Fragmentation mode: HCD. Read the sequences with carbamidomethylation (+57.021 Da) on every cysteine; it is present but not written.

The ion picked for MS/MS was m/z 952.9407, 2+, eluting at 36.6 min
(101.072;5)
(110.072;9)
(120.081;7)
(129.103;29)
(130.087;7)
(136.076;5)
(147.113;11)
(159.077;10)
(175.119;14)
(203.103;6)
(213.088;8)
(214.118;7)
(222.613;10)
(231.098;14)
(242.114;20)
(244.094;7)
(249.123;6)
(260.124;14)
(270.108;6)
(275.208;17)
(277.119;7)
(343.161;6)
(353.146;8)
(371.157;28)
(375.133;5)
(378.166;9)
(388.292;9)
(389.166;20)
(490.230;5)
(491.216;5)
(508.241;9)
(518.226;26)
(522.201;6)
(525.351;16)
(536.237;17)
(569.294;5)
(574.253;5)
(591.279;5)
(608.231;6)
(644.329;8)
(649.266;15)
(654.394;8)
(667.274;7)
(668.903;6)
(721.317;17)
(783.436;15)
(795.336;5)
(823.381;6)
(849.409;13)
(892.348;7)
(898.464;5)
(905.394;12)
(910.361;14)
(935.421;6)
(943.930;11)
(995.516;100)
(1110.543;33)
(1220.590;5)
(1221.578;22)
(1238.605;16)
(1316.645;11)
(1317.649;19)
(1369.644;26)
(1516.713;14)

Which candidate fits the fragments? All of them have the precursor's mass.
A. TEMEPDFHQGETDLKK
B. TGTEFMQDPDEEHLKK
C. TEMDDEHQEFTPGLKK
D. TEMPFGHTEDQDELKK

Candidate B, TGTEFMQDPDEEHLKK.

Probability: 0.99
Labelled peaks: 147.113 [y1], 275.208 [y2], 388.292 [y3], 525.351 [y4], 654.394 [y5], 783.436 [y6], 898.464 [y7], 995.516 [y8], 1110.543 [y9], 1238.605 [y10], 1369.644 [y11], 1516.713 [y12], 823.381 [y13++], 159.077 [b2], 260.124 [b3], 389.166 [b4], 536.237 [b5], 667.274 [b6], 795.336 [b7], 910.361 [b8], 129.103 [y1-H2O], 130.087 [y1-NH3], 1220.590 [y10-H2O], 1221.578 [y10-NH3], 242.114 [b3-H2O], 371.157 [b4-H2O], 518.226 [b5-H2O], 649.266 [b6-H2O], 892.348 [b8-H2O], 508.241 [a5], 943.930 [precursor-H2O++], 203.103 [internal TE-CO], 213.088 [internal DP], 231.098 [internal TE], 244.094 [internal QD], 249.123 [internal EF-CO], 277.119 [internal EF], 375.133 [internal MQD], 378.166 [internal TEF], 522.201 [internal FMQD], 608.231 [internal PDEEH], 721.317 [internal PDEEHL], 101.072 [imm. Q], 110.072 [imm. H], 120.081 [imm. F]